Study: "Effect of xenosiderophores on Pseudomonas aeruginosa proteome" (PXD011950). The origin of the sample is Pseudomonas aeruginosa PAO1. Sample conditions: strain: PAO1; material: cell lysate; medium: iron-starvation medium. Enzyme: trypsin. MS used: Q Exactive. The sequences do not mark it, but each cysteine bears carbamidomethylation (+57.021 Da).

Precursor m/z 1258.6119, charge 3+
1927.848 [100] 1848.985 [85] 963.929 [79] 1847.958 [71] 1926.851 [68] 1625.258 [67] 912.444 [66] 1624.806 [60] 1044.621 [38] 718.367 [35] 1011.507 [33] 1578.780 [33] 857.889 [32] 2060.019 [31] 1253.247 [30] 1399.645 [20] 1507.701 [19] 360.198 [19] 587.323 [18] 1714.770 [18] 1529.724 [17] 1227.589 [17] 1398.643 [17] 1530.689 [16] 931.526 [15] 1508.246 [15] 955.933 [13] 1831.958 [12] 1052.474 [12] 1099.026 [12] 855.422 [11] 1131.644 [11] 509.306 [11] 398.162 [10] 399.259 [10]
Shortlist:
1. LLATQPHGLISGSGMDVGLPDGQMGNSEVGHMNLGAGR	90%
Formula: C157H257N49O53S3 | Error: +1.5 ppm | Share of listed intensity explained: 68% | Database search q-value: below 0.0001 | Protein: 2,3-bisphosphoglycerate-independent phosphoglycerate mutase (gpmI, Q9HU53) | Position in protein: 38-75 | Taxon: Pseudomonas aeruginosa | Order not shown by the fragments: L1-T4, Q5-L9, G12-D16, V17-L19, P20-D21, G22-M24, G25-N26, S27-E28, N33-L34, G35-R38
Fragment annotation: 1927.85: y19 M+1, 963.93: y19^2, 1847.96: b19, 1926.85: y19, 912.44: y9, 1044.62: b10, 718.37: y7, 1011.51: y10, 1578.78: b16, 857.89: y17^2, 2060.02: b21, 1399.65: y14 M+1, 360.20: y4, 587.32: y6, 1714.77: y17, 1227.59: y12, 1398.64: y14, 931.53: b9, 855.42: y8, 1131.64: b11, 509.31: b5-H2O, 398.16: internal PDGQ, 399.26: b4